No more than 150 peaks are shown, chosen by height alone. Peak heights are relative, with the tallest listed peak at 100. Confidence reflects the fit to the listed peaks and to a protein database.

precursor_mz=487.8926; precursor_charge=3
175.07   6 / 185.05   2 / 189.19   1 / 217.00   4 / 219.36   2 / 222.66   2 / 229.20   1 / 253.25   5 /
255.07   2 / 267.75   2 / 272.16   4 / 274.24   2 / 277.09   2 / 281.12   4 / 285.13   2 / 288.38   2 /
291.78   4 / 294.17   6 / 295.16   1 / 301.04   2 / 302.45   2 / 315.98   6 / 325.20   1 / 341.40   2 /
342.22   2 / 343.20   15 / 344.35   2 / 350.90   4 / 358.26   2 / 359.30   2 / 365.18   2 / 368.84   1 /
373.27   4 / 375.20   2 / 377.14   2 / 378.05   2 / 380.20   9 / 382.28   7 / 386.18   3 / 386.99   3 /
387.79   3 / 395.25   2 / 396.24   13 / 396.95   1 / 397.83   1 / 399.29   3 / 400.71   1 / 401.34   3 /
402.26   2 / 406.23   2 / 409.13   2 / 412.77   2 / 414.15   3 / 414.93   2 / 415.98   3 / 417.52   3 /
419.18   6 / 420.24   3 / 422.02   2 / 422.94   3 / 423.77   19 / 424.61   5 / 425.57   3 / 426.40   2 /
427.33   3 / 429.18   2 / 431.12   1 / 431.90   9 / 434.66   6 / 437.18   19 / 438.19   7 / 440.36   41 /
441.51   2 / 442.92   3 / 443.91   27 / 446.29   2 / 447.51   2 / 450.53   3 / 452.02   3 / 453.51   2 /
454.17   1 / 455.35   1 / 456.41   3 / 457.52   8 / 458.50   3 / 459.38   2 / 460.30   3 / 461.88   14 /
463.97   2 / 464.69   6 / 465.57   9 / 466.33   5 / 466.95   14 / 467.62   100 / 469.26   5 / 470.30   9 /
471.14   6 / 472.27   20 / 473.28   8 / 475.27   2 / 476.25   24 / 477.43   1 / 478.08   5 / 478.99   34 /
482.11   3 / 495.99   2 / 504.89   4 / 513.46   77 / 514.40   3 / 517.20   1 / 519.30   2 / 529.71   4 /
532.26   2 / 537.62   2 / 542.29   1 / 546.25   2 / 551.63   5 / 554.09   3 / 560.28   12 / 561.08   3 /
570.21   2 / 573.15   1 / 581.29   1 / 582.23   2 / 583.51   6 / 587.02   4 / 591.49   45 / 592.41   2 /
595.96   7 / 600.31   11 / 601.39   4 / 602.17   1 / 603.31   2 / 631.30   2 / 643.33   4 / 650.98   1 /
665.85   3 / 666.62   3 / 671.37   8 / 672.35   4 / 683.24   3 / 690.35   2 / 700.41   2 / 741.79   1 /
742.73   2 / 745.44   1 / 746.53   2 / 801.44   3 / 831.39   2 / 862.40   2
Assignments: 513.46 -> y9^2, 591.49 -> y10^2, 440.36 -> y11^3, 472.27 -> y4, 437.18 -> b3, 343.20 -> y3, 396.24 -> b6^2, 560.28 -> b9^2, 600.31 -> y5, 431.90 -> b7^2, 473.28 -> y4+i, 671.37 -> y6, 438.19 -> b3+i, 175.07 -> y1, 281.12 -> b2, 272.16 -> y2, 672.35 -> y6+i, 601.39 -> y5+i, 631.30 -> b5, 862.40 -> b7
Candidate: [Formyl]-DHRPPC[Carbamidomethyl]AQEAPR, leaning, 80%

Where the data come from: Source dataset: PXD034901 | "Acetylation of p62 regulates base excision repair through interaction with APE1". The biological source of the sample is Homo sapiens. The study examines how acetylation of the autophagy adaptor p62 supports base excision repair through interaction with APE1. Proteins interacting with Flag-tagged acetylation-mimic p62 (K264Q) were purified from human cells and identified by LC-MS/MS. Sample conditions: material: cells; genotype: Flag-p62 K264Q (acetylation-mimic) expression; treatment: pull-down bait Flag-p62-K264Q; extract: Flag-M2 affinity purification. Cleaved with trypsin. Spectra from LTQ Orbitrap Elite, fragmentation method CID. Low-resolution MS/MS; allow 0.5 m/z on fragment masses.